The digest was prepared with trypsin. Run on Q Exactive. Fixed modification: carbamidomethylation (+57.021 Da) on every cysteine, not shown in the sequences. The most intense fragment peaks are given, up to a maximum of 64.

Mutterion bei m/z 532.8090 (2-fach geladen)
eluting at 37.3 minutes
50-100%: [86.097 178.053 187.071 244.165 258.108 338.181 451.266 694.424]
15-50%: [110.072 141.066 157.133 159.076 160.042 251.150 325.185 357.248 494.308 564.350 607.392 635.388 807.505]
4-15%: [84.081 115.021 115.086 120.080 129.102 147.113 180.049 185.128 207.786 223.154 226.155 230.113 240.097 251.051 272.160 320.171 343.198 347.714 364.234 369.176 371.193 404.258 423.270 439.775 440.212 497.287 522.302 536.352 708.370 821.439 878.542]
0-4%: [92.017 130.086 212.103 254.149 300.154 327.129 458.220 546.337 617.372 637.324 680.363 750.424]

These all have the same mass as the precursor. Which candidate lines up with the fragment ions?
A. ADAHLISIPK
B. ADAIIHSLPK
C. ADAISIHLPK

Option: C; peptide: ADAISIHLPK. b and y ions with a match: 12 for A, 15 for B and 18 for C.

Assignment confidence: 99%
Identified fragments: {"y1+": 147.11, "y2+": 244.17, "y3+": 357.25, "y4+": 494.31, "y5+": 607.39, "y6+": 694.42, "y6++": 347.71, "y7+": 807.51, "y7++": 404.26, "y8+": 878.54, "y8++": 439.78, "y9++": 497.29, "b2+": 187.07, "b3+": 258.11, "b4+": 371.19, "b5+": 458.22, "b7+": 708.37, "b8+": 821.44, "y1-H2O+": 129.10, "y1-NH3+": 130.09, "y2-H2O+": 226.16, "b3-H2O+": 240.10, "b5-H2O+": 440.21, "a2+": 159.08, "a3+": 230.11, "a4+": 343.20, "int. AI-CO": 157.13, "int. AI": 185.13, "int. IH-CO": 223.15, "int. IH": 251.15, "int. AIS-H2O": 254.15, "int. AIS": 272.16, "int. DAI": 300.15, "int. SIH-H2O": 320.17, "int. SIH": 338.18, "int. IHL": 364.23, "int. ISIH": 451.27, "imm(K-NH3)": 84.08, "imm(L/I)": 86.10, "imm(H)": 110.07}